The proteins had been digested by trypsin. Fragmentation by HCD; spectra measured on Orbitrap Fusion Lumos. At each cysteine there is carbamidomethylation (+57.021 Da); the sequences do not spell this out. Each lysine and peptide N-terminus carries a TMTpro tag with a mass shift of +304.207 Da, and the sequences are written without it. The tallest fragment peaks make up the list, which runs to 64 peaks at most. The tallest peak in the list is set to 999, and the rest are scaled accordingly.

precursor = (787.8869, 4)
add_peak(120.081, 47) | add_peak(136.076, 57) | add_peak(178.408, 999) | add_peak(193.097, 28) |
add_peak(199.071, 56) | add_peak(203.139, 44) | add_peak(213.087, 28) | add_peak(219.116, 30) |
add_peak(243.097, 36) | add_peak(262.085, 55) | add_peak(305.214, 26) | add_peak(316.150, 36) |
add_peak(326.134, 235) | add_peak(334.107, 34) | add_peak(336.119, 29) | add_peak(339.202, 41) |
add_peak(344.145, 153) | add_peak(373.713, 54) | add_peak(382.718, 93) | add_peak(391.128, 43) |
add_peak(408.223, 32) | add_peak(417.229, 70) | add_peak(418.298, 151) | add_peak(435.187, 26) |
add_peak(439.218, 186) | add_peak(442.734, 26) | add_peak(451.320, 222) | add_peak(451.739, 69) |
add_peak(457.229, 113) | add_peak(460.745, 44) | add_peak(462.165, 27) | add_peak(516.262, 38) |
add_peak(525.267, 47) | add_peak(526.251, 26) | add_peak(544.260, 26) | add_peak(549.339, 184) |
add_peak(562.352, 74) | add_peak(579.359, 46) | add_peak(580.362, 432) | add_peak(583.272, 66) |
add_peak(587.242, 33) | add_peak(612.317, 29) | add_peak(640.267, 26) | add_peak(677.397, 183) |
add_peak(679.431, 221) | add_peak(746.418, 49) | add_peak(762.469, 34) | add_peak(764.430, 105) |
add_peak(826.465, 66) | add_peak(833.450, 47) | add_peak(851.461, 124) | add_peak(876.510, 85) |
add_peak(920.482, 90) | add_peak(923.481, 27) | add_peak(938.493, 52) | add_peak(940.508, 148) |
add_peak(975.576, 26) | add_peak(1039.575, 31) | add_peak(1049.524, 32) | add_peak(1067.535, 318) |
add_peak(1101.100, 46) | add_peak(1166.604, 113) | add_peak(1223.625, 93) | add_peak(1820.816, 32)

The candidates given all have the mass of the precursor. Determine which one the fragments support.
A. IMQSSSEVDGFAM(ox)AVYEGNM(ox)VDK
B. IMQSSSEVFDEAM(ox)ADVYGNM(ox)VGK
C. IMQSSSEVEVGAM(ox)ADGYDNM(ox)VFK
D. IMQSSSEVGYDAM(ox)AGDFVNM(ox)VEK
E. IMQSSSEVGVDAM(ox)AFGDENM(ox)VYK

Option D, IMQSSSEVGYDAM(ox)AGDFVNM(ox)VEK.

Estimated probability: 99%
Marked peaks:
immonium F	120.081
immonium Y	136.076
internal NM(ox)	262.085
whole tag	305.214
internal SEV	316.150
internal DAM(ox)	334.107
internal GYD	336.119
internal M(ox)AGD	391.128
b_1	418.298
internal VGYD	435.187
y_1	451.320
b_2	549.339
y_2-18	562.352
y_2	580.362
b_3	677.397
y_3	679.431
b_4-18	746.418
y_4-64	762.469
b_4	764.430
y_4	826.465
b_5-18	833.450
b_5	851.461
y_5-64	876.510
b_6-18	920.482
y_5-17	923.481
b_6	938.493
y_5	940.508
y_6-64	975.576
y_6	1039.575
b_7-18	1049.524
b_7	1067.535
b_8	1166.604
b_9	1223.625